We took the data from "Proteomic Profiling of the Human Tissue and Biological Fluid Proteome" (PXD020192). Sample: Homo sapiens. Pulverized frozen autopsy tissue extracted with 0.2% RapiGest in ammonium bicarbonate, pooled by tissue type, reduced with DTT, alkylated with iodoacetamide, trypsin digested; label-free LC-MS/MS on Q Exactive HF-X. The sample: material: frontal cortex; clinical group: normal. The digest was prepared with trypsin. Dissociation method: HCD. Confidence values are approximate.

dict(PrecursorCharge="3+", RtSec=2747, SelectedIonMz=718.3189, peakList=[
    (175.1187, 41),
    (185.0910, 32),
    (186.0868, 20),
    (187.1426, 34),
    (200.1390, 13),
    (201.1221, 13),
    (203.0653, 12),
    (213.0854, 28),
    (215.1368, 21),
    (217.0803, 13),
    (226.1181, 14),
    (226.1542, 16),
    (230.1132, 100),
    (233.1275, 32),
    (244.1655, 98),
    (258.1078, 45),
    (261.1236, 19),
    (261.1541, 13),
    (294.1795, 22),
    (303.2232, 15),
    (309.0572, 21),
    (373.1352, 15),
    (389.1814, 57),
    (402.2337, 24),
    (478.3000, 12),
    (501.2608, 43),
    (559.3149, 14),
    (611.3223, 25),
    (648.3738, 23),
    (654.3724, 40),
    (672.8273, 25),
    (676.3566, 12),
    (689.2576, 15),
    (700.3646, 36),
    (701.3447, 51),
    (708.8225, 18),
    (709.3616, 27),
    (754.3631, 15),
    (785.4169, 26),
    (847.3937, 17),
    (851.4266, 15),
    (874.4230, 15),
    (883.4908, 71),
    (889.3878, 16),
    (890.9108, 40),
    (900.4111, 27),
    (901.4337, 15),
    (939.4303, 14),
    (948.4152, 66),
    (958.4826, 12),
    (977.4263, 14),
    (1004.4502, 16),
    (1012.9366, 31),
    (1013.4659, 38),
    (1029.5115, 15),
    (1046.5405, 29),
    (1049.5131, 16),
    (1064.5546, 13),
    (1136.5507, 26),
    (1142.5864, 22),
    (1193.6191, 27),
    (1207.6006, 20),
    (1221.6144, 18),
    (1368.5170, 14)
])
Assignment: [Carbamidomethyl]-AEDSGEYHC[Carbamidomethyl]VYHFVSAPK [possible]; else AE[Carbamidomethyl]DSGEYHC[Carbamidomethyl]VYHFVSAPK [unlikely]
Too few site-determining ions to place the modification firmly.
Neutral mass: 2151.935 Da
Ion assignments (top candidate): [(226.1542, "y2-18"), (230.1132, "a2"), (244.1655, "y2"), (258.1078, "b2"), (373.1352, "b3"), (402.2337, "y4"), (648.3738, "y6"), (672.8273, "y11^2"), (754.3631, "y12^2"), (785.4169, "y7"), (847.3937, "y14^2"), (890.9108, "y15^2"), (939.4303, "y16-18^2"), (948.4152, "y16^2"), (1012.9366, "y17^2"), (1207.6006, "y10"), (1368.5170, "b11")]